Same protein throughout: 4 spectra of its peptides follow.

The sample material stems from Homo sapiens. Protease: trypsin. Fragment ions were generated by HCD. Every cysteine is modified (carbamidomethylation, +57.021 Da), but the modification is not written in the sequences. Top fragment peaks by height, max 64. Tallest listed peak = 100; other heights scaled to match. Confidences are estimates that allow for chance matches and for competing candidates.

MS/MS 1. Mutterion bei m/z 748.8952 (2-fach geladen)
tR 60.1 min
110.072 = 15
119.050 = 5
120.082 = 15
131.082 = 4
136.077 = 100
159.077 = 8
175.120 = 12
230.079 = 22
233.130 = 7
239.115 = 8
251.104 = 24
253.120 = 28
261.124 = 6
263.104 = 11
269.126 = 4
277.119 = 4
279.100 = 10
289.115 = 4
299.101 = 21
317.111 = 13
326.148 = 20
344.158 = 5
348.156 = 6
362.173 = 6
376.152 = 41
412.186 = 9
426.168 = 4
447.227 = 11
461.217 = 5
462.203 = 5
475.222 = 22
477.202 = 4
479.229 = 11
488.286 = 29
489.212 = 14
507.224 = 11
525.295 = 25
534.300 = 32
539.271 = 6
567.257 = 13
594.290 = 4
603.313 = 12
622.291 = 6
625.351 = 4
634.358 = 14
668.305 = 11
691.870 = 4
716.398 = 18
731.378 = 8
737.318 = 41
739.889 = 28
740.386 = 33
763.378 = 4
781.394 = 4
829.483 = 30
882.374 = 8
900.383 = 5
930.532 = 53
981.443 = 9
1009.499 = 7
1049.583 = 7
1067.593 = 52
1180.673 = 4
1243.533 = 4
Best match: (carb)-N(deam)ASIHTLLDALER (prob. 99%)
Annotation: y1 (175.120), y4 (488.286), y5 (603.313), y6 (716.398), y7 (829.483), y8 (930.532), y9 (1067.593), y9++ (534.300), y10 (1180.673), y11++ (634.358), b2 (230.079), b3 (317.111), b5 (567.257), b6 (668.305), b7 (781.394), b9 (1009.499), y9-H2O (1049.583), y9-H2O++ (525.295), y11-H2O++ (625.351), b3-H2O (299.101), b4-H2O (412.186), b7-H2O (763.378), a3 (289.115), p-H2O++ (739.889), p-NH3++ (740.386), internal AS-CO (131.082), internal AS (159.077), internal HT (239.115), imm H (110.072)

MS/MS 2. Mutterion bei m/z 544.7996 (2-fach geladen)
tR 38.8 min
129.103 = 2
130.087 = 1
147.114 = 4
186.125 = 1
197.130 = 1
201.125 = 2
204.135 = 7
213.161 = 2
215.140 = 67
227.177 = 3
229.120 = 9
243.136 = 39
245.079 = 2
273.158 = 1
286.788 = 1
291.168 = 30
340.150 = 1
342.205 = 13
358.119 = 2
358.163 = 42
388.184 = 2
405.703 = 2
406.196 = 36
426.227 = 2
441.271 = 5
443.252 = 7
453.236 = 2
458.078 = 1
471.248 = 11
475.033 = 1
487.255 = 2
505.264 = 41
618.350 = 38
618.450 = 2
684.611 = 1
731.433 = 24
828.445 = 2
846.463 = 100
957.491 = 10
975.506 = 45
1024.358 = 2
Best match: IQ(deam)DLLVDSGK (prob. 99%)
Annotation: y1 (147.114), y2 (204.135), y3 (291.168), y4 (406.196), y5 (505.264), y6 (618.350), y7 (731.433), y8 (846.463), y9 (975.506), b2 (243.136), b3 (358.163), b4 (471.248), y1-H2O (129.103), y1-NH3 (130.087), y2-H2O (186.125), y3-H2O (273.158), y4-H2O (388.184), y5-H2O (487.255), y8-H2O (828.445), y9-H2O (957.491), b3-H2O (340.150), b4-H2O (453.236), a2 (215.140), a4 (443.252), internal DL-CO (201.125), internal LV (213.161), internal LL (227.177), internal DL (229.120), internal Q(deam)D (245.079), internal DLL (342.205), internal DLLV (441.271)

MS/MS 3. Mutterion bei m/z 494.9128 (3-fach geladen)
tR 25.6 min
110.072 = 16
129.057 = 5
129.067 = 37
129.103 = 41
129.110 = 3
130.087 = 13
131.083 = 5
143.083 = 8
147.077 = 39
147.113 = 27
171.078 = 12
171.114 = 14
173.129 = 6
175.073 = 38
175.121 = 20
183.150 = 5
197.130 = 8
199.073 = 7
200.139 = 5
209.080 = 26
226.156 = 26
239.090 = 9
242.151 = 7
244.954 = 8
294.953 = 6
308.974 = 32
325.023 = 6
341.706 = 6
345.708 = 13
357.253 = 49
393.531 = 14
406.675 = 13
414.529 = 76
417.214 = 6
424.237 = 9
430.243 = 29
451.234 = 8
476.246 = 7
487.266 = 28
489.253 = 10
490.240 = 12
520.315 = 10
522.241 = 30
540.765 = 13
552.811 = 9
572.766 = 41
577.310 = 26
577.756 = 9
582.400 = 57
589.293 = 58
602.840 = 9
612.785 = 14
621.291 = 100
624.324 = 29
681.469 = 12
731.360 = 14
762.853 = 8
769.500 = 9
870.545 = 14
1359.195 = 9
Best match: GALPTSM(ox)GQHGPSAR (prob. 99%)
Annotation: y1 (175.121), y4 (430.243), y5 (487.266), y6 (624.324), y10++ (522.241), y11++ (572.766), y12++ (621.291), y12+++ (414.529), b2 (129.067), b3 (242.151), y10-CH4SO++ (490.240), y11-CH4SO++ (540.765), y12-CH4SO++ (589.293), imm H (110.072)

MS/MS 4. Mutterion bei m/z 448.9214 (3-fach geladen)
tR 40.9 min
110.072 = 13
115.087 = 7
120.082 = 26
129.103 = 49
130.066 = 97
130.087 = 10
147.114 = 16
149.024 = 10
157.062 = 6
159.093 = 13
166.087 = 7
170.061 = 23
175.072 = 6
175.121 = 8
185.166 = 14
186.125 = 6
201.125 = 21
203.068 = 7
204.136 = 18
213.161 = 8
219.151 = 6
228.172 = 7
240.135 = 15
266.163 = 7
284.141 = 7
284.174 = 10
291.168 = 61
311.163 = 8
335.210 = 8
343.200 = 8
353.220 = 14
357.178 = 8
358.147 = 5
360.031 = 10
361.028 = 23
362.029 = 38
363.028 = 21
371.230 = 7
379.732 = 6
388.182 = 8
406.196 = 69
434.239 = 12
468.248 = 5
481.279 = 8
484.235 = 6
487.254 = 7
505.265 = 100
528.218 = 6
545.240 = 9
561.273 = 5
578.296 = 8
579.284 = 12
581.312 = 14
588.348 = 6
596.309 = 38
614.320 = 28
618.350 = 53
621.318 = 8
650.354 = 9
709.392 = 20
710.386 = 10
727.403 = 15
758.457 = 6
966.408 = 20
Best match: EKIQDLLVDSGK (prob. 99%)
Annotation: y1 (147.114), y2 (204.136), y3 (291.168), y4 (406.196), y5 (505.265), y6 (618.350), b3 (371.230), b5 (614.320), b6 (727.403), y1-H2O (129.103), y1-NH3 (130.087), y2-H2O (186.125), y4-H2O (388.182), y5-H2O (487.254), b2-H2O (240.135), b3-H2O (353.220), b4-H2O (481.279), b5-H2O (596.309), b6-H2O (709.392), internal DS-CO (175.072), internal LV-CO (185.166), internal DS (203.068), internal LV (213.161), internal IQD (357.178)

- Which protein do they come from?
  Tumor necrosis factor receptor superfamily member 10A (TNFRSF10A, O00220).

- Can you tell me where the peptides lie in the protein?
  GALPTSMGQHGPSAR (53-67), NASIHTLLDALER (422-434), EKIQDLLVDSGK (442-453), IQDLLVDSGK (444-453).

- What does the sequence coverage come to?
  9% of the sequence (40 out of 468 residues).